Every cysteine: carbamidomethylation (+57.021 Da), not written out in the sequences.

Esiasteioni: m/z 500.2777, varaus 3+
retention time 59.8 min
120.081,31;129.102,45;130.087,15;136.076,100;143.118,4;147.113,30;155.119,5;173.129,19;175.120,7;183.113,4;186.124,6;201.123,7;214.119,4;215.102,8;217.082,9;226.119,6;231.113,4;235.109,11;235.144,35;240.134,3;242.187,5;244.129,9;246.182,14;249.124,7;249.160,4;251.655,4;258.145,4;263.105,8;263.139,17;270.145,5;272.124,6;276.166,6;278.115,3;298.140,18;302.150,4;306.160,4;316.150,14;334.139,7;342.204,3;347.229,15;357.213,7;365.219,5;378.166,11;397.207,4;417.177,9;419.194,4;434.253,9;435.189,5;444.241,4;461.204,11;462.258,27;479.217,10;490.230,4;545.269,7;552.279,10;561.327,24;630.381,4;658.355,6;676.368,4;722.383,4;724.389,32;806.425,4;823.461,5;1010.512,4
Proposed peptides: {"IKDFATVYVDTVK": 0.99}
Molecular formula: C70H111N15O21
Calculated monoisotopic mass: 1497.8079 Da
Share of listed intensity explained: 77%
Backbone bonds with an ion: 9 of 12
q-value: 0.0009
Precursor neutral mass: 1497.811 Da
Residues whose order the peaks leave open: I1-K2, F4-T6
Explained peaks: 147.11 -> y1, 246.18 -> y2, 347.23 -> y3, 462.26 -> y4, 561.33 -> y5, 724.39 -> y6, 823.46 -> y7, 242.19 -> b2, 357.21 -> b3, 676.37 -> b6, 129.10 -> y1-H2O, 130.09 -> y1-NH3, 444.24 -> y4-H2O, 806.43 -> y7-NH3, 244.13 -> b4-NH3++, 658.36 -> b6-H2O, 173.13 -> internal TV-CO, 183.11 -> internal TV-H2O, 201.12 -> internal TV, 215.10 -> internal VD, 217.08 -> internal DT, 235.11 -> internal DF-CO, 235.14 -> internal VY-CO, 263.11 -> internal DF, 263.14 -> internal VY, 298.14 -> internal VDT-H2O, 316.15 -> internal VDT, 334.14 -> internal DFA, 378.17 -> internal YVD, 435.19 -> internal DFAT, 479.22 -> internal YVDT, 120.08 -> Imm-F, 136.08 -> Imm-Y

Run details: Cleaved with trypsin. Acquired on Q Exactive with HCD.